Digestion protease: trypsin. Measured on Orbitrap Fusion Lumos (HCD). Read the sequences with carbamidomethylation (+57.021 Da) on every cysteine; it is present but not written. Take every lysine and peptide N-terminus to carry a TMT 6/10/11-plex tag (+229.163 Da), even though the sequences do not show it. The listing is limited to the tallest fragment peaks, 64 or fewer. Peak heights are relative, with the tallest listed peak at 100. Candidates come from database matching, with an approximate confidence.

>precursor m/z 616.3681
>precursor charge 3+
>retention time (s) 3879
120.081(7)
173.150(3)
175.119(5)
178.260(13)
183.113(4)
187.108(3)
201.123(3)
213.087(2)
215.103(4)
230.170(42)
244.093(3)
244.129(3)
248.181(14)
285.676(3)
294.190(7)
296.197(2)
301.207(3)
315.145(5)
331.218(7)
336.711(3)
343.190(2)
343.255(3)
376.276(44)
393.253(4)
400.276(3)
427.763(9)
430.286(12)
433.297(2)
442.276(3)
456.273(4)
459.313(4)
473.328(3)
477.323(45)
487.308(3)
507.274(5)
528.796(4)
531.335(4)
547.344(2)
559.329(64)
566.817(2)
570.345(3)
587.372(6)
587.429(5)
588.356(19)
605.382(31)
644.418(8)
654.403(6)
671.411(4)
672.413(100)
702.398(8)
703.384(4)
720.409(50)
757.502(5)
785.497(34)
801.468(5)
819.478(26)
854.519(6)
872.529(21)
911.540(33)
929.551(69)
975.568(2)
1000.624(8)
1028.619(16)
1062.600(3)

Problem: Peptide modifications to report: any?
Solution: Modifications to report: none.

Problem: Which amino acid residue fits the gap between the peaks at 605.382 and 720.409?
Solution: The two peaks differ by 115.027; this matches aspartate (D), residue mass 115.027.

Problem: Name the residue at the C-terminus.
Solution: Lysine, K.

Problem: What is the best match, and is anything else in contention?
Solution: TVELLSGVVDQTK (0.99)

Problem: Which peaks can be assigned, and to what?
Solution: 183.113 (LS-18 internal), 187.108 (VD-28 internal), 201.123 (LS internal), 215.103 (VD internal), 230.170 (intact tag), 244.093 (DQ internal), 244.129 (SGV internal), 294.190 (y3-18^2), 331.218 (b1), 376.276 (y1), 430.286 (b2), 459.313 (y2-18), 477.323 (y2), 531.335 (a3), 559.329 (b3), 587.372 (y3-18), 605.382 (y3), 644.418 (a4), 654.403 (b4-18), 672.413 (b4), 702.398 (y4-18), 703.384 (y4-17), 720.409 (y4), 757.502 (a5), 785.497 (b5), 801.468 (y5-18), 819.478 (y5), 854.519 (b6-18), 872.529 (b6), 911.540 (b7-18), 929.551 (b7), 975.568 (y7), 1000.624 (a8), 1028.619 (b8), 1062.600 (y8)

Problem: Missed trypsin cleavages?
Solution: No missed sites.

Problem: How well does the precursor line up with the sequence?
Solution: m/z (calc) = 616.3679; error = +0.4 ppm.